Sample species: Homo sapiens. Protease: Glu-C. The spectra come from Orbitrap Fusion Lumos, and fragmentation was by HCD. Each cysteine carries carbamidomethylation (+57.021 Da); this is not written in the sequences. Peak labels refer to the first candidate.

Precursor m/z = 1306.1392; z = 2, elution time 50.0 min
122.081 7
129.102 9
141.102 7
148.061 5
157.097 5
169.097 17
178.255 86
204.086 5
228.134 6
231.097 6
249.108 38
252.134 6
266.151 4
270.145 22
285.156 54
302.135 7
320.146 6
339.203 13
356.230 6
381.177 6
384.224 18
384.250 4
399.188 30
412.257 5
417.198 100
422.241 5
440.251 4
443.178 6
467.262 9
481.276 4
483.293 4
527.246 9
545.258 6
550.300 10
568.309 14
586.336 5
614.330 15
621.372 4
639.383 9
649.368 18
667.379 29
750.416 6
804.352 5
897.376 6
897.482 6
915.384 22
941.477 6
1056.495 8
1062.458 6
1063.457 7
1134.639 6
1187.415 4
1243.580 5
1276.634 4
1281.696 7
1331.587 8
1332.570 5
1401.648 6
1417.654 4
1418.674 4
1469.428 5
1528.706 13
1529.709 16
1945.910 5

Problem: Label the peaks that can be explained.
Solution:
129.102  a2
141.102  internal PA-CO
148.061  y1
157.097  b2
169.097  internal PA
228.134  internal VQ
231.097  y2-H2O
249.108  y2
252.134  internal PAT-H2O
270.145  internal PAT
285.156  b3
302.135  y3-H2O
320.146  y3
339.203  internal PIQ
356.230  a4
384.224  b4
399.188  y4-H2O
417.198  y4
443.178  internal PTED
467.262  internal PIQQ
481.276  b5
527.246  y5-H2O
545.258  y5
550.300  b6-H2O
568.309  b6
614.330  internal PIQQF
639.383  a7
649.368  b7-H2O
667.379  b7
1331.587  y12

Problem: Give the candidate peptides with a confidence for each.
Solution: GVQVPSVPIQQFPTEDWSAQPATE
P(correct): 0.99
Close rivals: -

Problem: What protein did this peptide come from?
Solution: Small ribosomal subunit protein uS2B (RPSA2, A0A8I5KQE6), residues 251 to 274; the same sequence is also encoded elsewhere (other genes: 1).

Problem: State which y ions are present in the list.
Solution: y1, y2, y3, y4, y5 and y12.